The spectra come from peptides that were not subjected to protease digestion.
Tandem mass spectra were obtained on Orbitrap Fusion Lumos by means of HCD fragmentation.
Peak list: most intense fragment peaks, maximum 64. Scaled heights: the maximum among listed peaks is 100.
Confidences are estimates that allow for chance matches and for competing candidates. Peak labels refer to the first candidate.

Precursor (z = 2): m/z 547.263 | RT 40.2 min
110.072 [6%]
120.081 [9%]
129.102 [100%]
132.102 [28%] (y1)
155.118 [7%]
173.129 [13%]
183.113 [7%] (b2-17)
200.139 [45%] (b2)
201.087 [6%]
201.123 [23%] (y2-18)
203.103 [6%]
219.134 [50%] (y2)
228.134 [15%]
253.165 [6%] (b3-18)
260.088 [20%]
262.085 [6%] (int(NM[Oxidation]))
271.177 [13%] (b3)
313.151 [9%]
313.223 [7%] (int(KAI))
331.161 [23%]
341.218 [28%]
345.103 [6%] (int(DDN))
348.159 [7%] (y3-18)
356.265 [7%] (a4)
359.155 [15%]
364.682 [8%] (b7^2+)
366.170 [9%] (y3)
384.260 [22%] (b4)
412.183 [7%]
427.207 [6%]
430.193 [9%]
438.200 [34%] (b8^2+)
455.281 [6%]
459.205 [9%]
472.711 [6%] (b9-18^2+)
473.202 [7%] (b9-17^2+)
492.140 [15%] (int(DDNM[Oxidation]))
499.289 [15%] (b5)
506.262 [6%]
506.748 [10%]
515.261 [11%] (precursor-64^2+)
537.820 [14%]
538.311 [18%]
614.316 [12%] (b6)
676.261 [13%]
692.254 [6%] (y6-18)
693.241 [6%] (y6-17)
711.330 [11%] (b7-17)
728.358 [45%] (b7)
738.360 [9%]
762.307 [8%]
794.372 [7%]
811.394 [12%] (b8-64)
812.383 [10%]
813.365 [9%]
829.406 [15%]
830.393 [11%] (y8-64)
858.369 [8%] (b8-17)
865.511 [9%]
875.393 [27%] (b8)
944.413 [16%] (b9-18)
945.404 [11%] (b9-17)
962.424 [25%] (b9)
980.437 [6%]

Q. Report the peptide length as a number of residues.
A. Peptide length = 10 residues.

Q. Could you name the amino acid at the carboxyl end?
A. The residue is leucine or isoleucine (L/I).

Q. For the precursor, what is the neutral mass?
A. 1092.511 Da, where the mass equals 2 times (m/z − 1.00728).

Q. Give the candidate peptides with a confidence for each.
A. AKAIDDNM[Oxidation]SL
Assignment confidence: 99%

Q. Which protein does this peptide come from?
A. Carbamoyl-phosphate synthase [ammonia], mitochondrial (CPS1, P31327), residues 855 to 864.

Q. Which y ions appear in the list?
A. y1, y2 and y3.